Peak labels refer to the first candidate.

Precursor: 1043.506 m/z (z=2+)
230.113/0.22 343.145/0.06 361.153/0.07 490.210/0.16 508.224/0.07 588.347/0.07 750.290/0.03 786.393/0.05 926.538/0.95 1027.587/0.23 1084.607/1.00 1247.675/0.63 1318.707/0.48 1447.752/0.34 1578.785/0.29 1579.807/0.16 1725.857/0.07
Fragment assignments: 230.113 (b3); 343.145 (b4-H2O); 361.153 (b4); 490.210 (b5-H2O); 508.224 (b5); 588.347 (y5); 750.290 (b7-H2O); 926.538 (y8); 1027.587 (y9); 1084.607 (y10); 1247.675 (y11); 1318.707 (y12); 1447.752 (y13); 1578.785 (y14); 1725.857 (y15)
Likeliest peptide: SAAMFMEAYGTPQIQALTR
Reliability: 0.99
PTMs: none
Formula: C91H144N24O28S2
Calculated mass: 2085.0023 Da
Explained intensity: 96%
Protein's organism: Pseudomonas putida

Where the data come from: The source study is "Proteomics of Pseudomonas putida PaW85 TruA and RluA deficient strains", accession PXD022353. Source organism: Pseudomonas putida KT2440. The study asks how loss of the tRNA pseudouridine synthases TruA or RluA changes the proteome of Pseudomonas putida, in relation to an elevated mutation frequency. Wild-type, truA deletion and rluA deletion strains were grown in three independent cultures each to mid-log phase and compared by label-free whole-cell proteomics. Proteins were cut into peptides with trypsin. Measurements were performed with LTQ Orbitrap XL as the instrument.